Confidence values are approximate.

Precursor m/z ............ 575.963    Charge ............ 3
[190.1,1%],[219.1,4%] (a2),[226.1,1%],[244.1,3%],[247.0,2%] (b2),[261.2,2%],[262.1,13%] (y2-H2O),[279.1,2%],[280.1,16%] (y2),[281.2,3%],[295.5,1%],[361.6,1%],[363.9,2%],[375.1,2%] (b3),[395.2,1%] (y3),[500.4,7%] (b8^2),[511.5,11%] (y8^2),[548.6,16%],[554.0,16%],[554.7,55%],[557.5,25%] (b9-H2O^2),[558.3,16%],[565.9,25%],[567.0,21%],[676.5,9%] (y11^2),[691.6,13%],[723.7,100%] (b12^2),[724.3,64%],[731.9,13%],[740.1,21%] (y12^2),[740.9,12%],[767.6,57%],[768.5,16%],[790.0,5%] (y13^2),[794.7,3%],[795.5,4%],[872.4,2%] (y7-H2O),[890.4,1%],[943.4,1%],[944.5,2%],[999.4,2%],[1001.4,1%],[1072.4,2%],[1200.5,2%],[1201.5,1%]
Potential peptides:
#1 M[Oxidation]VQEAEK[Label:2H(4)]YK[Label:2H(4)]AEDEK[Label:2H(4)]	firm, 99%
PTMs: oxidation on M1, a SILAC label on K7, a SILAC label on K9 and a SILAC label on K14
Formula: C72H104[2H]12N18O28S
Monoisotopic mass: 1724.8680 Da
Intensity explained: 38%
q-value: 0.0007
Protein: Heat shock cognate 71 kDa protein (HSPA8, P11142)

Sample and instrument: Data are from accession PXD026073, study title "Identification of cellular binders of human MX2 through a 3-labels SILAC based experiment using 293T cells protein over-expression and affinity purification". Species sampled: Homo sapiens. Sample details: strain: 293T; material: cell lysate; extract: streptavidin affinity purification. Digestion: trypsin. Mass spectrometer used: LTQ Orbitrap Velos. The fragment scans are low resolution (about ±0.5 m/z).